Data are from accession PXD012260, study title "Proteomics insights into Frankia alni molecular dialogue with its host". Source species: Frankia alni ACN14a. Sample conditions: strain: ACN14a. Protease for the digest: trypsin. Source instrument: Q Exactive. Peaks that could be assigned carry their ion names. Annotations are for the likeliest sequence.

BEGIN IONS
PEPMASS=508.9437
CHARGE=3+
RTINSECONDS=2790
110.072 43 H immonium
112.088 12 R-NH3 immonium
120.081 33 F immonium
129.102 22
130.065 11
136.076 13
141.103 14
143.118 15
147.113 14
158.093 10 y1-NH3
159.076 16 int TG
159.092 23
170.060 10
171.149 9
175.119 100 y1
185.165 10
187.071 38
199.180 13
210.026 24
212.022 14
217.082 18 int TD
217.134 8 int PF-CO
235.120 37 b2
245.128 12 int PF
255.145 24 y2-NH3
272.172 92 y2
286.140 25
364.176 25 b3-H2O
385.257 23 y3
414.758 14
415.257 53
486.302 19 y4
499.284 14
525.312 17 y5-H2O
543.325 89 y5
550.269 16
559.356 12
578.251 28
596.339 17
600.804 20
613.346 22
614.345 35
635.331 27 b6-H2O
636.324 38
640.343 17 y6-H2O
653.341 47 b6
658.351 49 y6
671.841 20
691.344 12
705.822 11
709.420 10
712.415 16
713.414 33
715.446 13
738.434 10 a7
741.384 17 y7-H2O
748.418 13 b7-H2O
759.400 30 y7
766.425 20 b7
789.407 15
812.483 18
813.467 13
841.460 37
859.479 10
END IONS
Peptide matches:
#1 HPFLTGLTDGTLPR (confident)
Molecular formula: C69H109N19O20 | Explained intensity: 52% | Bonds covered: 9 of 13 | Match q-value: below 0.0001